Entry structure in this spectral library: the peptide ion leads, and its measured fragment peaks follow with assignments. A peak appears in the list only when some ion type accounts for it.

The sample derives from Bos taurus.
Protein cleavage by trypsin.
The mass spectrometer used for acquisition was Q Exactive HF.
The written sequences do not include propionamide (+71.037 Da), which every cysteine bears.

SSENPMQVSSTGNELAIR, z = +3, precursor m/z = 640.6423
147.076 <20> a2 / 175.071 <49> b2 / 175.119 <59> y1
286.105 <27> b3-H2O / 357.159 <51> int PMQ / 359.240 <42> y3
418.159 <27> b4 / 428.237 <21> y8-H2O++ / 472.323 <46> y4
715.412 <37> y6 / 772.425 <100> y7 / 774.306 <30> b7
873.483 <25> y8 / 960.506 <70> y9 / 1047.543 <85> y10
Confidence in the match: very high

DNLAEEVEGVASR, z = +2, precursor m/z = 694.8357
175.119 <18> y1 / 230.077 <100> b2 / 333.187 <18> y3
343.161 <39> b3 / 414.201 <16> b4 / 489.277 <35> y5
618.315 <23> y6 / 717.392 <33> y7 / 846.431 <38> y8
975.472 <49> y9 / 1046.513 <38> y10
Confidence in the match: very high